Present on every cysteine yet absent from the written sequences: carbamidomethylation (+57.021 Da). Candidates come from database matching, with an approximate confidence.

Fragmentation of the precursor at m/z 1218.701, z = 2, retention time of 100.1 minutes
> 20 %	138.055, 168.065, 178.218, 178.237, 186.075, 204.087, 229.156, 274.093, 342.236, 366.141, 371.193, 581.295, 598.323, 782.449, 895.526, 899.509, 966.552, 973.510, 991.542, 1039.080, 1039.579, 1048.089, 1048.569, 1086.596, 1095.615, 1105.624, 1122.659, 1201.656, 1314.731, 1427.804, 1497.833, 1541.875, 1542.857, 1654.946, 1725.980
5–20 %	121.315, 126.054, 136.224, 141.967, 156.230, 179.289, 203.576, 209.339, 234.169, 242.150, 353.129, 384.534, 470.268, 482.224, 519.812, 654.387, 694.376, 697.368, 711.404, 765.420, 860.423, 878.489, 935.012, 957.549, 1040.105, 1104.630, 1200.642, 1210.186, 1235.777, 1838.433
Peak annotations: 229.156 -> y2 | 342.236 -> y3 | 1201.656 -> y10 | 1314.731 -> y11 | 1427.804 -> y12 | 1541.875 -> y13 | 1654.946 -> y14 | 1725.980 -> y15 | 242.150 -> b2 | 371.193 -> b3 | 598.323 -> b5 | 711.404 -> b6 | 782.449 -> b7 | 895.526 -> b8 | 1122.659 -> b10 | 966.552 -> b17(2+) | 1048.089 -> b18(2+) | 1104.630 -> b19(2+) | 1086.596 -> y9-H2O | 482.224 -> b4-NH3 | 581.295 -> b5-NH3 | 694.376 -> b6-NH3 | 765.420 -> b7-NH3 | 878.489 -> b8-NH3 | 991.542 -> b9-H2O | 1105.624 -> b10-NH3 | 957.549 -> b17-H2O(2+) | 1039.080 -> b18-H2O(2+) | 1039.579 -> b18-NH3(2+) | 1095.615 -> b19-H2O(2+) | 1210.186 -> prec-NH3(2+) | 697.368 -> int PSRDIQ
Leading candidate: QLEQVIAINLLPSRDIQYLPL
Conf.: 0.99
Chemical formula: C112H186N28O32
Monoisotopic mass: 2435.3788 Da
Intensity explained: 56%
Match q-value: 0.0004
Peptide ends: one end was not made by the enzyme
Stretches of unproven order: Q1-L2, Q4-V5, P12-Q17, P20-L21

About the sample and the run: Proteolysis was carried out with trypsin. Instrument and fragmentation method: Orbitrap Fusion Lumos, HCD.